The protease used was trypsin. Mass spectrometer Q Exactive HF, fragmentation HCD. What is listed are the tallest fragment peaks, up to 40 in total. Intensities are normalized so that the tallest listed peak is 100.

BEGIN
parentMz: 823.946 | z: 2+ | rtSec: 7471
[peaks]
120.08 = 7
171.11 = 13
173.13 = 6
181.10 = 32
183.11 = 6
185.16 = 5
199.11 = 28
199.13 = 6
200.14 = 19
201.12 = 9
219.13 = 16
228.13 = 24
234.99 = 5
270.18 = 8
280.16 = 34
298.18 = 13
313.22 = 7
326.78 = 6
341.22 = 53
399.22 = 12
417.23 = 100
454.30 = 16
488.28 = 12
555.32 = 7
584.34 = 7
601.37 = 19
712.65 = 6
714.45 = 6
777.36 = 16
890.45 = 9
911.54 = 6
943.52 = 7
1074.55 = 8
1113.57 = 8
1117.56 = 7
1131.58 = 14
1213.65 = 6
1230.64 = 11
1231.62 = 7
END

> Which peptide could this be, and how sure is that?
1. NLIIFLGDGMGVPTVT (98%)

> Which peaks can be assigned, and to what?
y2 at 219.13, y4 at 417.23, b2 at 228.13, b3 at 341.22, b4 at 454.30, b5 at 601.37, b6 at 714.45, b9 at 943.52, b10 at 1074.55, b11 at 1131.58, b12 at 1230.64, y2-H2O at 201.12, y4-H2O at 399.22, y6-H2O at 555.32, b5-NH3 at 584.34, b11-H2O at 1113.57, a2 at 200.14, a3 at 313.22, int. LG at 171.11, int. PT-H2O at 181.10, int. PT at 199.11, int. VPT-H2O at 280.16, int. VPT at 298.18, imm. F at 120.08

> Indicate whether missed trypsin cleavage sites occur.
No missed sites.

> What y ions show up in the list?
y2 and y4.